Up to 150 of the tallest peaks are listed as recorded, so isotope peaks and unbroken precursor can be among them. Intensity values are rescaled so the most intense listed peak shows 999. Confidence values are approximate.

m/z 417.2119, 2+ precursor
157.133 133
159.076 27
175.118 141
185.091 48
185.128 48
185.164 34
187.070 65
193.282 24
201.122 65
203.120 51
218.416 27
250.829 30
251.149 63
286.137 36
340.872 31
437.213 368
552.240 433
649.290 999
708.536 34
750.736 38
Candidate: LAPDFDR
Estimated confidence: high, 98%
Calculated monoisotopic mass: 832.4079 Da
Mass error: +1.6 ppm
Share of listed intensity explained: 79%
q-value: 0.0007
Protein: Very-long-chain (3R)-3-hydroxyacyl-CoA dehydratase 3 (HACD3, Q9P035)
Residues: 103-109
Specificity: one end was not made by the enzyme
Fragment ions:
ion	m/z
y1	175.118
y3	437.213
y4	552.240
y5	649.290
b2	185.128
a2	157.133

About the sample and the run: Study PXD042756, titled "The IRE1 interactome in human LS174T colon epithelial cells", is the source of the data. Sample origin: Homo sapiens. Doxycycline-induced IRE1-FLAG pulldown with anti-FLAG on streptavidin beads, on-bead trypsin digestion, Q Exactive Orbitrap LC-MS, label-free quantification. The sample: strain: LS174T; material: colon epithelial cell line. Digest: trypsin. The mass spectrometer used for acquisition was Q Exactive. Note that fragments of known charge are reported as if singly charged.